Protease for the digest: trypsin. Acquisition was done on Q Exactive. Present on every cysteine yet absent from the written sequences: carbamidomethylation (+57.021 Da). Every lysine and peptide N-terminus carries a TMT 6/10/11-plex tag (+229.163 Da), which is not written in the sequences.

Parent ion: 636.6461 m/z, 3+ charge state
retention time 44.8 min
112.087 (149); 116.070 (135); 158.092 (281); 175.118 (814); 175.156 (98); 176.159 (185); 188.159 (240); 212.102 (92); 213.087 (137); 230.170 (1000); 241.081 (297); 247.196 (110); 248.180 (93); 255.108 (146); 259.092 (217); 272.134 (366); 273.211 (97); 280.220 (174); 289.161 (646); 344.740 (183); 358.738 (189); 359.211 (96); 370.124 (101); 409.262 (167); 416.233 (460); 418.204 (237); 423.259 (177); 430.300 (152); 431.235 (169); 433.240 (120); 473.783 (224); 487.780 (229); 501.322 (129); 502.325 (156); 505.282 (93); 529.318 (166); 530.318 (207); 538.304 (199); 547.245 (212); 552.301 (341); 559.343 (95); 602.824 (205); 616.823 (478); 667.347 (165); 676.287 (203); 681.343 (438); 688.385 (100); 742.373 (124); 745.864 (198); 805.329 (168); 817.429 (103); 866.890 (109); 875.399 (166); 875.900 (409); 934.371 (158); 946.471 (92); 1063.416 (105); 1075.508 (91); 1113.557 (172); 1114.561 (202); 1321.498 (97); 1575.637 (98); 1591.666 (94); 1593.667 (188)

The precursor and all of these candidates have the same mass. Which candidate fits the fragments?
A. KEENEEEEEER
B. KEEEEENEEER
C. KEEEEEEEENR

C, KEEEEEEEENR.

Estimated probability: 0.99
Annotation:
m/z 112.087: immonium R-NH3
m/z 158.092: y1-NH3
m/z 175.118: y1
m/z 230.170: tag ion
m/z 272.134: y2-NH3
m/z 289.161: y2
m/z 358.738: b2^2+
m/z 418.204: y3
m/z 423.259: b3^2+
m/z 487.780: b4^2+
m/z 547.245: y4
m/z 552.301: b5^2+
m/z 616.823: b6^2+
m/z 676.287: y5
m/z 681.343: b7^2+
m/z 745.864: b8^2+
m/z 805.329: y6
m/z 934.371: y7
m/z 1063.416: y8
m/z 1321.498: y10